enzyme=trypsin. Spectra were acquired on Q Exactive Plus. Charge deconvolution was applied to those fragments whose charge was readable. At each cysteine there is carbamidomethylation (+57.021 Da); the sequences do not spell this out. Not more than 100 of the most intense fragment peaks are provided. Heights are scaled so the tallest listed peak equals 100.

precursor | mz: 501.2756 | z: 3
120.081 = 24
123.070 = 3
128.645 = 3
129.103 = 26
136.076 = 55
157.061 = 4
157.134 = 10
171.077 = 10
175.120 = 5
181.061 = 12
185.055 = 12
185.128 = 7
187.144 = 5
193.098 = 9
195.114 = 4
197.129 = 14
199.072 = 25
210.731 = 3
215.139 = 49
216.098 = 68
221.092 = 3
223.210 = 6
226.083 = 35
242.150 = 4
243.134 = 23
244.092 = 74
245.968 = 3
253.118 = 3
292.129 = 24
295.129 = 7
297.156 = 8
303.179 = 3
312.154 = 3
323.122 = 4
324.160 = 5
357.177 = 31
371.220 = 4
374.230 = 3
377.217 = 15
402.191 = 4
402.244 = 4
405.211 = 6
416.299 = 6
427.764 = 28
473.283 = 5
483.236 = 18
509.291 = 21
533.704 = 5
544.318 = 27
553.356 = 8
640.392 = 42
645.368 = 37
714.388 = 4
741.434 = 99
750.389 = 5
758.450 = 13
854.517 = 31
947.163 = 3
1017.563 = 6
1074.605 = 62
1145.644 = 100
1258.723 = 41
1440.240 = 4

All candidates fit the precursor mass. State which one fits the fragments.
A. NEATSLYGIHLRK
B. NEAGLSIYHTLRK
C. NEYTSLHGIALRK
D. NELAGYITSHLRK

Answer: D, NELAGYITSHLRK. b and y ions matched to peaks: 4 for A, 4 for B, 3 for C and 13 for D.

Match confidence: very strong
Peaks accounted for:
- 1145.644: y10
- 741.434: y6
- 244.092: b2
- 216.098: a2
- 1074.605: y9
- 136.076: imm(Y)
- 215.139: internal-IT
- 640.392: y5
- 1258.723: y11
- 226.083: b2-H2O
- 357.177: b3
- 854.517: y7
- 427.764: y7(2+)
- 129.103: y1-H2O
- 292.129: internal-AGY
- 243.134: internal-EL
- 509.291: y8(2+)
- 197.129: internal-IT-H2O
- 157.134: internal-LA-CO
- 193.098: internal-GY-CO
- 553.356: y4
- 185.128: internal-LA
- 405.211: internal-LAGY
- 416.299: y3
- 187.144: internal-IT-CO
- 371.220: y6(2+)
- 242.150: internal-LAG
- 221.092: internal-GY